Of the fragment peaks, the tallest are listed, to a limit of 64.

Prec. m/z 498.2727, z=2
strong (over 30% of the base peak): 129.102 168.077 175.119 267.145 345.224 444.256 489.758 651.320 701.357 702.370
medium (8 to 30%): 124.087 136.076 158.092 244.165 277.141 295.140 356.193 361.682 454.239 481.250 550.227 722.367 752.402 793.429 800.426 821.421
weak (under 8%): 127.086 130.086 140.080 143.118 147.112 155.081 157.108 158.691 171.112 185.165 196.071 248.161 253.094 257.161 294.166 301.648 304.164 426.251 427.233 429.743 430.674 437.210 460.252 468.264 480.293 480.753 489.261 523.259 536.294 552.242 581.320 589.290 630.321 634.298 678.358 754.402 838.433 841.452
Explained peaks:
mz,ion
175.119,y1
345.224,y3
460.252,y4
589.290,y5
702.370,y6
429.743,y7²⁺
294.166,b2
536.294,b4
651.320,b5
361.682,b6²⁺
821.421,b7
157.108,y1-H2O
158.092,y1-NH3
257.161,y2-NH3
841.452,y7-NH3
277.141,b2-NH3
634.298,b5-NH3
793.429,a7
489.261,p-H2O²⁺
489.758,p-NH3²⁺
Top hit: HRIEDAVR
Reliability: 0.99
Other possibilities: none
Modified residues: none
Formula: C41H70N16O13
Mass error: +0.0 ppm
Intensity explained: 36%
Bond coverage: 7 of 7
Neutral mass: 994.531 Da

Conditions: Proteolysis was carried out with trypsin. Tandem mass spectra were obtained on Q Exactive HF by means of HCD fragmentation.